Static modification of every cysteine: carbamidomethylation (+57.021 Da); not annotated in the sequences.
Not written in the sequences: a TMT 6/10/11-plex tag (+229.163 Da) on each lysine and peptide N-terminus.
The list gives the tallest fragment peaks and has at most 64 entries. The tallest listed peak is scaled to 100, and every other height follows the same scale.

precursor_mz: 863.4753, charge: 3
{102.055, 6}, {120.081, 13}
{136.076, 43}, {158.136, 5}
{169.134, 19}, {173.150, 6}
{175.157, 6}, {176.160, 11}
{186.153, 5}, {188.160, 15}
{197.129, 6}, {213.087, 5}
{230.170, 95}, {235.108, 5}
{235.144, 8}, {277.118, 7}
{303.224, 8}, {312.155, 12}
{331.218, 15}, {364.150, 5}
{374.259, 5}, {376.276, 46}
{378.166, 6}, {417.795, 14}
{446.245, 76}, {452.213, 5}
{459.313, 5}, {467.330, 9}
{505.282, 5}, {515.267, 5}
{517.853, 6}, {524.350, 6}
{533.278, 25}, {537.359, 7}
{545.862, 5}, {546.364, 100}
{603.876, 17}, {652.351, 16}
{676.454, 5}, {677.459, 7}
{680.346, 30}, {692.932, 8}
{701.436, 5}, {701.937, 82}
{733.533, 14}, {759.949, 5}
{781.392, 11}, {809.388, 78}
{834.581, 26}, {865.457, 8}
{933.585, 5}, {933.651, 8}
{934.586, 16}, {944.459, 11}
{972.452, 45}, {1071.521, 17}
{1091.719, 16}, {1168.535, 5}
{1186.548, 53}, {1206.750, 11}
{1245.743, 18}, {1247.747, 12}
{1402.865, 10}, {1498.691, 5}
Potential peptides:
1. TDSFEYVDPVDGTVTKK (99%)
Formula: C108[13C]12H189N22[15N]3O37 | Precursor mass error: +2.0 ppm | Intensity explained: 86% | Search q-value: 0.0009 | Neutral mass: 2587.404 Da
Fragment annotation: 376.276: y1, 733.533: y2, 834.581: y3, 417.795: y3++, 933.651: y4, 467.330: y4++, 517.853: y5++, 1091.719: y6, 546.364: y6++, 1206.750: y7, 603.876: y7++, 1402.865: y9, 701.937: y9++, 331.218: b1, 446.245: b2, 533.278: b3, 680.346: b4, 809.388: b5, 972.452: b6, 1071.521: b7, 1186.548: b8, 537.359: y6-H2O++, 692.932: y9-H2O++, 515.267: b3-H2O, 1168.535: b8-H2O, 303.224: a1, 505.282: a3, 652.351: a4, 781.392: a5, 944.459: a6, 169.134: internal PV-CO, 197.129: internal PV, 213.087: internal DP, 235.108: internal SF, 277.118: internal FE, 312.155: internal VDP, 364.150: internal SFE, 378.166: internal YVD, 459.313: internal TK, 102.055: imm. E, 120.081: imm. F, 136.076: imm. Y, 230.170: whole tag

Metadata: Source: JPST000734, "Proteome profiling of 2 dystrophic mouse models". In terms of species, the sample is from Mus musculus. Sample conditions: strain: C57BL/6 background; material: tibialis anterior muscle; health: mixed: healthy and Duchenne muscular dystrophy models; time: 80 weeks of age; multiplexed genotypes: wild type, mdx, mdx52 (3 mice each); fraction: IEF fraction 28. Digestion was done with trypsin. Spectra were acquired by HCD fragmentation; the instrument was Q Exactive.